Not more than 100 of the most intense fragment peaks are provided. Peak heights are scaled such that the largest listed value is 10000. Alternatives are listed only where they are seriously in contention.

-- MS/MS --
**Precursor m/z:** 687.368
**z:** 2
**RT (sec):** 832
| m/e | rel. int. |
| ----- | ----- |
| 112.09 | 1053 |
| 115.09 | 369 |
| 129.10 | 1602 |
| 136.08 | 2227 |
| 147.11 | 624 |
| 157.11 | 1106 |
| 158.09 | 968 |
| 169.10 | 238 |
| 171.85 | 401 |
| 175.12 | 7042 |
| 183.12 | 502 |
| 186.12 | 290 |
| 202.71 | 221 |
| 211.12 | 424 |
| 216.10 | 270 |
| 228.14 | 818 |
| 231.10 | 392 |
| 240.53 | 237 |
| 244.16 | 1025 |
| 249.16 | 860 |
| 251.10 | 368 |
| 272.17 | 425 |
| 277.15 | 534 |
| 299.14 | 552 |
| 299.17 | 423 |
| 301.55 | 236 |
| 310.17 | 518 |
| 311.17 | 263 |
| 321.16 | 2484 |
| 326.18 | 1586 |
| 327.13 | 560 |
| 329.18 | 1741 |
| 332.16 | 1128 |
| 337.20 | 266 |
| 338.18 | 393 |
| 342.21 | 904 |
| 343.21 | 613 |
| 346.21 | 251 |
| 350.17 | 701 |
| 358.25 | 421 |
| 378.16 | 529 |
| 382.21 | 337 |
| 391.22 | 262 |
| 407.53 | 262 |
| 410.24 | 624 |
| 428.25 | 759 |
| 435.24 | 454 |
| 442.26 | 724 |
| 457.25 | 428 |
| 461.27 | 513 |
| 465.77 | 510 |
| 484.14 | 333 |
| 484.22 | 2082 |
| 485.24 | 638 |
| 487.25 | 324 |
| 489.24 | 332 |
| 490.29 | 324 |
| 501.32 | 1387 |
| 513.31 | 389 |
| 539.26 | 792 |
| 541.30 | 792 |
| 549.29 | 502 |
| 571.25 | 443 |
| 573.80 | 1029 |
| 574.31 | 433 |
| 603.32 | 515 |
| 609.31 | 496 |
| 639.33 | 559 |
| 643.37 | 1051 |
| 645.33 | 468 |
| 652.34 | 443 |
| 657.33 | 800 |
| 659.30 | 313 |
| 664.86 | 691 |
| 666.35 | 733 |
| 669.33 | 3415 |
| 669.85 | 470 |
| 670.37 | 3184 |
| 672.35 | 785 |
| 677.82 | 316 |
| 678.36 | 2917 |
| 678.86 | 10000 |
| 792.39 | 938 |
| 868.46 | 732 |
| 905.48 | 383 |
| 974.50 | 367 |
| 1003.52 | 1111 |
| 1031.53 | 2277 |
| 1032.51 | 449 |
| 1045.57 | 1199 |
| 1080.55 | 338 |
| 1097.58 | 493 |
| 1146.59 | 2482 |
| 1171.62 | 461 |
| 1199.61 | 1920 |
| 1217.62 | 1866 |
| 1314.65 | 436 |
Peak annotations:
175.12,y1 +R
343.21,y3 +PA
792.39,y8
905.48,y9 +I
1146.59,y12 +PGS
573.80,y12²⁺
1217.62,y13 +A
609.31,y13²⁺
228.14,b2 +RA
391.22,b9²⁺
868.46,b10 +S
1031.53,b11 +Y
1199.61,b13 +PA
157.11,y1-H2O
158.09,y1-NH3
326.18,y3-NH3
489.24,y4-NH3
974.50,y10-H2O
1032.51,y11-NH3
211.12,b2-NH3
382.21,b9-H2O²⁺
1003.52,a11
1171.62,a13
678.36,precursor-H2O²⁺
678.86,precursor-NH3²⁺
169.10,AP internal
251.10,SY internal
332.16,YPA internal
112.09,imm R-NH3
136.08,imm Y
Peptide candidates: {"RAPGSIGAASYPAR": "99%"}
Mods: none
Chemical formula: C59H96N20O18
Bonds covered: 8 of 13
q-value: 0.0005
Protein match: Large ribosomal subunit protein uL3 (rplC, F0REZ2)
Termini: one end was not made by the enzyme

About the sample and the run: Species in the dataset: Cellulophaga lytica and Pseudosulfitobacter pseudonitzschiae. Sample conditions: material: cells from agar colonies; medium: RMAR agar (1.2% agar). Cleavage enzyme: trypsin. Acquisition: HCD on Orbitrap Exploris 480.